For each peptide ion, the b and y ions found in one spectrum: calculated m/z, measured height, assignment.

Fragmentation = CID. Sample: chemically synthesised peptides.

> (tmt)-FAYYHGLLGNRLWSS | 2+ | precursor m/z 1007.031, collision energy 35
377.24; 24.0% b1
448.28; 34.0% b2
541.29; 8.0% b7(2+)
597.83; 6.0% b8(2+)
611.34; 52.0% b3
620.33; 2.0% y11(2+)
626.34; 2.0% b9(2+)
648.35; 6.0% y5
683.36; 6.0% b10(2+)
701.86; 4.0% y12(2+)
761.41; 64.0% b11(2+)
762.39; 10.0% y6
774.40; 54.0% b4
783.40; 2.0% y13(2+)
817.95; 24.0% b12(2+)
818.92; 16.0% y14(2+)
819.41; 36.0% y7
911.46; 100.0% b5
932.49; 68.0% y8
954.51; 30.0% b14(2+)
968.48; 24.0% b6
1045.58; 10.0% y9
1081.57; 28.0% b7
1102.60; 70.0% y10
1194.65; 22.0% b8
1239.66; 64.0% y11
1251.67; 6.0% b9
1365.72; 6.0% b10
1402.72; 38.0% y12
1565.79; 22.0% y13
1636.82; 20.0% y14

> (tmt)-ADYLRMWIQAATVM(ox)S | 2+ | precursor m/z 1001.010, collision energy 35
301.21; 1.4% b1
352.15; 2.7% y3
416.23; 23.0% b2
453.20; 2.7% y4
579.30; 2.7% b3
583.30; 2.7% b7(2+)
639.85; 5.4% b8(2+)
692.38; 5.4% b4
703.88; 18.9% b9(2+)
723.33; 4.1% y7
739.39; 24.3% b10(2+)
774.91; 52.7% b11(2+)
825.44; 100.0% b12(2+)
836.42; 2.7% y8
848.48; 9.5% b5
850.91; 2.7% y14(2+)
874.97; 36.5% b13(2+)
948.49; 78.4% b14(2+)
979.52; 10.8% b6
1165.60; 14.9% b7
1278.69; 21.6% b8
1309.64; 4.1% y11
1406.75; 14.9% b9
1422.72; 2.7% y12
1477.78; 8.1% b10
1548.82; 17.6% b11
1585.79; 14.9% y13
1649.87; 6.8% b12
1700.81; 2.7% y14
1748.94; 8.1% b13

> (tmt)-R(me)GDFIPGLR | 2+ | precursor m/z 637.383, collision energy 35
288.20; 2.0% y2
345.22; 1.0% y3
360.21; 2.0% b4(2+)
400.29; 12.0% b1
416.75; 4.0% b5(2+)
442.28; 19.0% y4
457.31; 2.0% b2
465.27; 3.0% b6(2+)
493.78; 12.0% b7(2+)
550.33; 13.0% b8(2+)
555.36; 11.0% y5
572.34; 77.0% b3
702.43; 100.0% y6
719.40; 10.0% b4
817.46; 3.0% y7
832.49; 34.0% b5
874.48; 19.0% y8
986.56; 5.0% b7
1099.65; 23.0% b8

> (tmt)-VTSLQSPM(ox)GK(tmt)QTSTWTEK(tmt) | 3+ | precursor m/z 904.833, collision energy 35
376.28; 66.7% y1
630.40; 33.3% b4
758.46; 66.7% b5
812.46; 33.3% y10(2+)
816.46; 33.3% b11(2+)
845.49; 66.7% b6
893.49; 66.7% y5
934.50; 66.7% y12(2+)
978.02; 33.3% y13(2+)
980.53; 33.3% y6
1169.11; 33.3% b17(2+)
1192.63; 100.0% y17(2+)